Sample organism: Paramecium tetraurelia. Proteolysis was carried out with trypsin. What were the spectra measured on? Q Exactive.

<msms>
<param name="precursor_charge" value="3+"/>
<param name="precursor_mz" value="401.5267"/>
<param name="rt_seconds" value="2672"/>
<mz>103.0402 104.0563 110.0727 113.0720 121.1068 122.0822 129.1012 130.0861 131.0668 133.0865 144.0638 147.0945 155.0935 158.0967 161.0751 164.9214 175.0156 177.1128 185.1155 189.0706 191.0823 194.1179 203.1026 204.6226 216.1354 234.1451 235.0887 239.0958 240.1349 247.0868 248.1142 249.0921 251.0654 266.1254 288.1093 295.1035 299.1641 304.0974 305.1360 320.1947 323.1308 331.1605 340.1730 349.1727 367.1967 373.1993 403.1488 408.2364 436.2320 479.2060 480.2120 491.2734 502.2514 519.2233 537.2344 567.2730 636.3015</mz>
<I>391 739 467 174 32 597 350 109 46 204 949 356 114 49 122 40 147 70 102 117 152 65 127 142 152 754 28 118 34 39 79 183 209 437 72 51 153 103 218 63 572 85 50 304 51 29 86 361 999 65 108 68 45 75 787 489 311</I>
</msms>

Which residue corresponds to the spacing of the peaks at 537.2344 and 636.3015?
The gap equals 99.0671 and corresponds to valine (V), which has a residue mass of 99.0684.

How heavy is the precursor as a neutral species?
Neutral mass: 1201.558 Da; formula: (m/z − 1.00728) × 3.

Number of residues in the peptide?
It has 11 residues.

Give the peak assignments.
234.15 = y2 | 349.17 = y3 | 480.21 = y4 | 537.23 = y5 | 636.30 = y6 | 266.13 = b2 | 436.23 = b4 | 567.27 = b5 | 129.10 = y1-H2O | 130.09 = y1-NH3 | 216.14 = y2-H2O | 331.16 = y3-H2O | 519.22 = y5-H2O | 248.11 = b2-H2O | 305.14 = b3-H2O | 408.24 = a4 | 161.08 = int. GM-CO | 189.07 = int. GM | 304.10 = int. GMD | 110.07 = imm. H

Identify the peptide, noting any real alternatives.
HQGIMVGMDSK
Confidence: secure

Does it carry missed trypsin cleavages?
The peptide contains none.

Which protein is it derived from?
Actin 1 isoform 1 (act1-1, Q867E9), residues 40 to 50; the same sequence is also encoded elsewhere (other genes: 1).

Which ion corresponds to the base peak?
Assignment for m/z 436.2320: b4, i.e. the first 4 residues (HQGI), charge 1+.